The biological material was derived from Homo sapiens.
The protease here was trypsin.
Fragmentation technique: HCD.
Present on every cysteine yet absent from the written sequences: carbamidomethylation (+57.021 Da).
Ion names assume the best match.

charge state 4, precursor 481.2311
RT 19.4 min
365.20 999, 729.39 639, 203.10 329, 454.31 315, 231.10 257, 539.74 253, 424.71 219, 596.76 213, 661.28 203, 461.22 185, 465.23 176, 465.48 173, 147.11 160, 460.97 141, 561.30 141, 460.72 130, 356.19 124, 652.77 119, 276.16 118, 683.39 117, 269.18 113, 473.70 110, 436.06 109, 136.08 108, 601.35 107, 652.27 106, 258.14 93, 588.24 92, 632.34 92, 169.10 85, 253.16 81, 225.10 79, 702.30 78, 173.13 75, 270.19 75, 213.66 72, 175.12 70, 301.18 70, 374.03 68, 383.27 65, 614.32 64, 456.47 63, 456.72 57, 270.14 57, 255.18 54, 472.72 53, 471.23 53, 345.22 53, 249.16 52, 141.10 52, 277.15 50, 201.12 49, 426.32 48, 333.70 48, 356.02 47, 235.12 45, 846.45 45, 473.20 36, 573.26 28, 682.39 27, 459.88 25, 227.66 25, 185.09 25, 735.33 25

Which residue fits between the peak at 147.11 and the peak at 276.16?
For a gap of 129.05, the match is glutamate (E), with residue mass 129.04.

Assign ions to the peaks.
147.11 is y1 +K | 276.16 is y2 +E | 203.10 is y3(2+) +E | 424.71 is y7(2+) | 539.74 is y9(2+) +DD | 596.76 is y10(2+) +N | 661.28 is y11(2+) +E | 270.19 is b2 +LR | 383.27 is b3 +I | 454.31 is b4 +A | 227.66 is b4(2+) | 601.35 is b5 +M(ox) | 301.18 is b5(2+) | 258.14 is y2-H2O | 588.24 is y10-NH3(2+) | 652.27 is y11-H2O(2+) | 652.77 is y11-NH3(2+) | 253.16 is b2-NH3 | 471.23 is b8-H2O(2+)

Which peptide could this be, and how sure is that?
LRIAM(ox)ENDDGRTEEEK
How sure: 0.99

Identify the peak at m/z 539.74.
Peak at m/z 539.74, assigned y9(2+): the last 9 residues (DDGRTEEEK), charge 2+.

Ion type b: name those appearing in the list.
b2, b3, b4 and b5.